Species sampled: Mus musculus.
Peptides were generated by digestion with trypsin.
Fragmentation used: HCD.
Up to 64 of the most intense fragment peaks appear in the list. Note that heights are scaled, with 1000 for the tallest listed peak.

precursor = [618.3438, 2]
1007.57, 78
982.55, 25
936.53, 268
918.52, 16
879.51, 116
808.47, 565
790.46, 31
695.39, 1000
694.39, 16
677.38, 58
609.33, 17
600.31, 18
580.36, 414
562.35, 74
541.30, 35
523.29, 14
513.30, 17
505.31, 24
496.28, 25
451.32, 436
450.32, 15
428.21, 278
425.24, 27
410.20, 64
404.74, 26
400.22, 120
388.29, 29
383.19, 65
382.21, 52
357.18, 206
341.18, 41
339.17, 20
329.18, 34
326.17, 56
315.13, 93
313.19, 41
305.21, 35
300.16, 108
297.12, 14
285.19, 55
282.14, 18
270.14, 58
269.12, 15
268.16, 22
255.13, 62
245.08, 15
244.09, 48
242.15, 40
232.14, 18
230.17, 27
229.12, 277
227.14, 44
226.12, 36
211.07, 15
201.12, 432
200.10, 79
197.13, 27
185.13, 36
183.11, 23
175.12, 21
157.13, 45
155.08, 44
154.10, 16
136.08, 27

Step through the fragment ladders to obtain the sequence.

The precursor sits at m/z 618.3438 with charge 2+, so the neutral mass is 1234.673 Da.

The y ladder begins at 19.018 (water plus a proton) and is read from the C-terminus:
y1 451.32: +432.30 = K(+304.21)
y2 580.36: +129.04 = E
y3 695.39: +115.03 = D
y4 808.47: +113.08 = L/I
y5 879.51: +71.04 = A
y6 936.53: +57.02 = G
y7 1007.57: +71.04 = A
From the final y ion to the whole peptide (MH+): 228.11 = a gap that fits D + L/I, or E + V, or M + P (order open)

For the b series, read from the N-terminus and start from a proton (1.007):
b2 229.12: +228.11 = a gap that fits D + L/I, or E + V, or M + P (order open)
b3 300.16: +71.04 = A
b4 357.18: +57.02 = G
b5 428.21: +71.03 = A
b6 541.30: +113.09 = L/I
From the end of the b ladder to the whole peptide (MH+, less water): 676.37 = an unassigned stretch

So far the sequence reads <gap 228.11>AGALDEK(tmtpro), with masses in place of the unread parts. L stands for leucine or isoleucine, which have the same mass.

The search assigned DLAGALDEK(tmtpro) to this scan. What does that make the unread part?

228.11 = DL (calculated 228.111)
Calculated mass 1234.673 Da; observed 1234.673 Da.

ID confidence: near certain
Labelled peaks: {"157.13": "LA-CO internal", "185.13": "LA internal", "200.10": "AGA internal", "201.12": "a2", "229.12": "b2", "242.15": "LAG internal", "245.08": "DE internal", "282.14": "b3-H2O", "300.16": "b3", "305.21": "intact tag", "313.19": "LAGA internal", "329.18": "a4", "339.17": "b4-H2O", "357.18": "b4", "400.22": "a5", "404.74": "y4(2+)", "410.20": "b5-H2O", "428.21": "b5", "451.32": "y1", "513.30": "a6", "523.29": "b6-H2O", "541.30": "b6", "562.35": "y2-H2O", "580.36": "y2", "609.33": "prec-H2O(2+)", "677.38": "y3-H2O", "695.39": "y3", "790.46": "y4-H2O", "808.47": "y4", "879.51": "y5", "918.52": "y6-H2O", "936.53": "y6", "1007.57": "y7"}